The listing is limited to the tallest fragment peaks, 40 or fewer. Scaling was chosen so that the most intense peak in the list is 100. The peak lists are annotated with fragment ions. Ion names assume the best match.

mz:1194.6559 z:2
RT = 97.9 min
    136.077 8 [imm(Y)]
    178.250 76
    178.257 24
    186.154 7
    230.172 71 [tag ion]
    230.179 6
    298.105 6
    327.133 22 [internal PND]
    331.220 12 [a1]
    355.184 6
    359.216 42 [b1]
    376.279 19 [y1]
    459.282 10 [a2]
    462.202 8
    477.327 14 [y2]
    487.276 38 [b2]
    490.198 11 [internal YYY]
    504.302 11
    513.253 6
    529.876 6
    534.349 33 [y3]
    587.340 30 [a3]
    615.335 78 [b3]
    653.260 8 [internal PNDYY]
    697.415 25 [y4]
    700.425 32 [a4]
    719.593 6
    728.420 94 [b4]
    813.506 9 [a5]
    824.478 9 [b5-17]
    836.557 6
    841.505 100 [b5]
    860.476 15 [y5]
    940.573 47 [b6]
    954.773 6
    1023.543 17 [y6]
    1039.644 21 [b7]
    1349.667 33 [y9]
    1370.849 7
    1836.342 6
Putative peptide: (tmt)-EQQLIVVPNDYYYGTK(tmt)
Assignment confidence: 99%
Modifications: a TMT 6/10/11-plex tag on the N-terminus and a TMT 6/10/11-plex tag on K16; Formula: C105[13C]8H172N22[15N]2O32; Calculated monoisotopic mass: 2387.2779 Da; Share of listed intensity explained: 81%; Bonds covered: 13 of 15; Protein's organism: Desulfitobacterium hafniense; Precursor neutral mass: 2387.297 Da

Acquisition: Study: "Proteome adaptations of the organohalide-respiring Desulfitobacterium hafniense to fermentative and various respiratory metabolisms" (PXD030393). Sample: Desulfitobacterium hafniense DCB-2. Recorded for this sample: strain: DCB-2; material: cells; extract: OFF-Gel peptide fraction; fraction: 01. The enzyme used for digestion was trypsin. Mass spectrometer Orbitrap Fusion Lumos, fragmentation HCD.